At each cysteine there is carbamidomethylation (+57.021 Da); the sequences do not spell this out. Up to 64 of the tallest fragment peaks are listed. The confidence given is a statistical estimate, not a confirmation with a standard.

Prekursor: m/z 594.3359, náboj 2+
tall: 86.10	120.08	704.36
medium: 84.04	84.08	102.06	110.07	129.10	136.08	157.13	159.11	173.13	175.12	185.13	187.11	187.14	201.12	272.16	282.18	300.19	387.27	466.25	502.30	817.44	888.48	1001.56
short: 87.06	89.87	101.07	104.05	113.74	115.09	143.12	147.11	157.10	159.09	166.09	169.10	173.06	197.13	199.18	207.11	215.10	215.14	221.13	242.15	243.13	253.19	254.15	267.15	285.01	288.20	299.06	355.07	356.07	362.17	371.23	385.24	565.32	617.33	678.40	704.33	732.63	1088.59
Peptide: VSLALSDDVLR - 99%
Modifications: none
Elemental formula: C51H90N14O18
Theoretical neutral mass: 1186.6558 Da
Precursor error: +1.3 ppm
Intensity explained: 67%
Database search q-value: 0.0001
Measured neutral mass: 1186.657 Da
Order not shown by the fragments: none
Marked peaks: 86.10 [L/I immonium]; 157.13 [int(LA-CO)]; 159.11 [a2]; 169.10 [b2-H2O]; 173.13 [int(SL-CO)]; 175.12 [y1]; 185.13 [int(LA)]; 187.11 [b2]; 201.12 [int(SL)]; 215.10 [int(DV)]; 254.15 [int(SLA-H2O)]; 272.16 [int(SLA)]; 282.18 [b3-H2O]; 288.20 [y2]; 300.19 [b3]; 371.23 [b4]; 385.24 [int(SLAL)]; 387.27 [y3]; 502.30 [y4]; 617.33 [y5]; 704.36 [y6]; 817.44 [y7]; 888.48 [y8]; 1001.56 [y9]; 1088.59 [y10]

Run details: The protein sample was treated with trypsin for digestion. The data come from Q Exactive.